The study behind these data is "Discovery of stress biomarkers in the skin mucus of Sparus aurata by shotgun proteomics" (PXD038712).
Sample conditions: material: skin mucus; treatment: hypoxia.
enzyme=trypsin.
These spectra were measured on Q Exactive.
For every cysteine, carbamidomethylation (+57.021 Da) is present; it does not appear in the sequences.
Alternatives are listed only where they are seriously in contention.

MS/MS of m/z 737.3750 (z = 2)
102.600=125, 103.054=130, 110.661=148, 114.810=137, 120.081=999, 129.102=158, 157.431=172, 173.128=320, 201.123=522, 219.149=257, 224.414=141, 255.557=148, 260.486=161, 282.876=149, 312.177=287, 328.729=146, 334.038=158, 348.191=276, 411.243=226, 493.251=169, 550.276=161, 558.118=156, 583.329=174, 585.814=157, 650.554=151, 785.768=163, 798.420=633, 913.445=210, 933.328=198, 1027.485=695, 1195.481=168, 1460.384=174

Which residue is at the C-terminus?
Arginine (R)

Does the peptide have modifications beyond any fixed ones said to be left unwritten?
Modifications to report: none.

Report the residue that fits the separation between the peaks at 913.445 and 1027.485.
Here the gap is 114.040, a match for asparagine (N) with its residue mass of 114.043.

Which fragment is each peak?
120.081 [imm(F)], 1027.485 [y_9], 798.420 [y_7], 201.123 [b_2], 173.128 [a_2], 312.177 [y_2], 348.191 [b_3], 411.243 [y_3], 913.445 [y_8], 583.329 [y_5]

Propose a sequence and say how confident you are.
SLFVNDNTTAVHR
Confidence in the match: 99%

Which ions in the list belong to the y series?
y2, y3, y5, y7, y8 and y9.

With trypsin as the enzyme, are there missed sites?
None present.

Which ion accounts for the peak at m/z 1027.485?
The peak at m/z 1027.485 is y_9: the last 9 residues (NDNTTAVHR), charge 1+.